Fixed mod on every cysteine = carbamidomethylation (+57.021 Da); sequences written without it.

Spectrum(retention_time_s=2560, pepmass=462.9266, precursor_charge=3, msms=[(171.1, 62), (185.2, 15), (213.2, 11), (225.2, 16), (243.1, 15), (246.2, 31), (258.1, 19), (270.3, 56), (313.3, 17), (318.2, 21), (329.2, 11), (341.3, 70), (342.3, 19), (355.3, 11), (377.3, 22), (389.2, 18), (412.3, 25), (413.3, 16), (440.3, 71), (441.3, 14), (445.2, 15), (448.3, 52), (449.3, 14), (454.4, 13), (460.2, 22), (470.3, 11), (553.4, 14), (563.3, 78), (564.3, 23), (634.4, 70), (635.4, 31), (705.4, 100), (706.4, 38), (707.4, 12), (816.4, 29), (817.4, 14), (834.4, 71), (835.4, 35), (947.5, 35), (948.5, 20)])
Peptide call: GLVAVIEAADAMVK
Conf.: confident
Modified residues: none | Elemental formula: C61H107N15O19S | Error: -0.6 ppm | Share of listed intensity explained: 81% | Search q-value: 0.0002 | Order taken from the database: G1-L2, V13-K14
Fragment matches:
- y2, 246.2
- y3, 377.3
- y4, 448.3
- y5, 563.3
- y6, 634.4
- y7, 705.4
- y8, 834.4
- y9, 947.5
- b2, 171.1
- b3, 270.3
- b4, 341.3
- b5, 440.3
- b6, 553.4
- b10++, 470.3
- y8-H2O, 816.4
- a4, 313.3
- a5, 412.3
- b5 isotope, 441.3
- y4 isotope, 449.3
- y5 isotope, 564.3
- y6 isotope, 635.4
- y7 isotope, 706.4
- y8-H2O isotope, 817.4
- y8 isotope, 835.4
- y9 isotope, 948.5

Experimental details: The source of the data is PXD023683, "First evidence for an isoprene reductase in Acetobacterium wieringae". The proteins were cleaved with trypsin. Recorded with HCD fragmentation (instrument: Orbitrap Fusion Lumos). Fragments were measured at unit resolution, so match them within 0.5 m/z.